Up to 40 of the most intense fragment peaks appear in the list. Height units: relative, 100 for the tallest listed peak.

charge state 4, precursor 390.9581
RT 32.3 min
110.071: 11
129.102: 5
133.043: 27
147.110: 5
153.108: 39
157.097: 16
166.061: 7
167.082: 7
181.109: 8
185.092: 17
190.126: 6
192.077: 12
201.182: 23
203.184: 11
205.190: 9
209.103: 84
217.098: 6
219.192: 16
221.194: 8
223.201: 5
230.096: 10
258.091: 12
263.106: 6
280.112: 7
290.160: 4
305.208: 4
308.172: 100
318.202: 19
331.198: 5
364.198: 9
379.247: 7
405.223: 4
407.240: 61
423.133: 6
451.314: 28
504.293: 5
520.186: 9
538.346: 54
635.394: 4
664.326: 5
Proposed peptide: AHVVPC[+57.0215]FDPSK[+304.2054]
Certainty: very strong, 99%
Modifications: carbamidomethylation on C6 and an iTRAQ 8-plex tag on K11
Formula: C63[13C]7H109N18[15N]O19S
Cleavages seen: 8 of 10
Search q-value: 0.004
Observed mass: 1559.803 Da
Order not shown by the fragments: A1-H2, F7-D8
Ion assignments: 110.071 is imm H, 133.043 is imm C(cam), 157.097 is int. PS-CO, 167.082 is int. PS-H2O, 181.109 is a2, 185.092 is int. PS, 209.103 is b2, 230.096 is int. PC[+57.0215]-CO, 258.091 is int. PC[+57.0215], 290.160 is b3-H2O, 308.172 is b3, 318.202 is y3^2+, 379.247 is a4, 407.240 is b4, 423.133 is int. C[+57.0215]FD, 451.314 is y1, 504.293 is b5, 520.186 is int. PC[+57.0215]FD, 538.346 is y2, 635.394 is y3, 664.326 is b6

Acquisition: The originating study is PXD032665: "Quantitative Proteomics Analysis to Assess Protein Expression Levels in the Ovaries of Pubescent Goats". The origin of the sample is Capra hircus. Sample conditions: strain: Anhui white goat; material: ovary; itraq mix: prepubertal and pubertal ovaries. Proteolysis: trypsin. The mass spectrometer used for acquisition was Q Exactive HF.